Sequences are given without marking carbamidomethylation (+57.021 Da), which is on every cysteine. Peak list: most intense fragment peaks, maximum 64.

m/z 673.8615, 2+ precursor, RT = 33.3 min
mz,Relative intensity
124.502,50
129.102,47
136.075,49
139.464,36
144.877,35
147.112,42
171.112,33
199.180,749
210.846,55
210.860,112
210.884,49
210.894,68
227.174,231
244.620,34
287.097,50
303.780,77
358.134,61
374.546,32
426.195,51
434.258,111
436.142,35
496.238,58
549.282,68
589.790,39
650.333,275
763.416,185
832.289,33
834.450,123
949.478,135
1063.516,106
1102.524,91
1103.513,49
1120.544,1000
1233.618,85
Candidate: IIGNDAITDSTVK 50%; alternatively ILGNDAITDSTVK 50%
The sequence fits with Ile and with Leu.
Neutral mass: 1345.708 Da
Peak identities (best match):
129.102  y1-H2O
147.112  y1
171.112  internal IG
199.180  a2
227.174  b2
287.097  internal GND
358.134  internal GNDA
434.258  y4
496.238  b5-NH3
549.282  y5
650.333  y6
763.416  y7
834.450  y8
949.478  y9
1063.516  y10
1102.524  y11-H2O
1103.513  y11-NH3
1120.544  y11
1233.618  y12

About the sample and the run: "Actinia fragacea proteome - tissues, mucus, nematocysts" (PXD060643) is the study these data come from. Sample from Actinia fragacea. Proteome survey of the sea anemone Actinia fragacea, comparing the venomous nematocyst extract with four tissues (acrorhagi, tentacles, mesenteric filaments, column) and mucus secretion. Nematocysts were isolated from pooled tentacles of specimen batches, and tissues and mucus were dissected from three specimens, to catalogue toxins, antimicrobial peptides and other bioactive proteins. Cleaved with trypsin. The instrument was Q Exactive HF, and the fragmentation method was HCD.